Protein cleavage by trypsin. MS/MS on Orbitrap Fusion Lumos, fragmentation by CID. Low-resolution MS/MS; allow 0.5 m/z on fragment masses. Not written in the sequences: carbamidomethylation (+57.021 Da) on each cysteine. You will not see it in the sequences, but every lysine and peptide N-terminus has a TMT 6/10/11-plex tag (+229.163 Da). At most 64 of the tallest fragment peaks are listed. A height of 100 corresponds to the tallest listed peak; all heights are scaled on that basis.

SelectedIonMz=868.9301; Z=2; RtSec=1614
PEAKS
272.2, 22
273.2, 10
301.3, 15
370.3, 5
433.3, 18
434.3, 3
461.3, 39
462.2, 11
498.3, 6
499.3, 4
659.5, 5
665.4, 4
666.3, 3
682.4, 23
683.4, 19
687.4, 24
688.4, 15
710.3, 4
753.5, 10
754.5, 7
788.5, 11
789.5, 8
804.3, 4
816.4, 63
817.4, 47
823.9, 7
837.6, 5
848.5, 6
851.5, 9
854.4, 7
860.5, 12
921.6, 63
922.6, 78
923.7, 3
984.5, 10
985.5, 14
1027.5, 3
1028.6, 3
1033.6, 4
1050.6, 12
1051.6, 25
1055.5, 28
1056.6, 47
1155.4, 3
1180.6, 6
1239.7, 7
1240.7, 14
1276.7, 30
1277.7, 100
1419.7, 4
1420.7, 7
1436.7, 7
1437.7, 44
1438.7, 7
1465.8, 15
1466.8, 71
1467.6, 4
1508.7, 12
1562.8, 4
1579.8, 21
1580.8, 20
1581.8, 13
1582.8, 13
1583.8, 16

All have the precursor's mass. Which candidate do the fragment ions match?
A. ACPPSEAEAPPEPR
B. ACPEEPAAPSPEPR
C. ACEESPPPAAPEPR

B: ACPEEPAAPSPEPR. Matches (b and y ions) = 11 for A, 18 for B and 9 for C.

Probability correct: 99%
Peaks accounted for: 272.2 y2, 301.3 b1, 433.3 a2, 461.3 b2, 462.2 b2 M+1, 498.3 y4, 659.5 a4, 665.4 y6-NH3, 682.4 y6, 687.4 b4, 753.5 y7, 788.5 a5, 816.4 b5, 921.6 y9, 984.5 b7, 1027.5 a8, 1033.6 y10-NH3, 1050.6 y10, 1055.5 b8, 1239.7 b10, 1276.7 y12, 1419.7 y13-NH3, 1436.7 y13, 1437.7 a12, 1465.8 b12, 1562.8 b13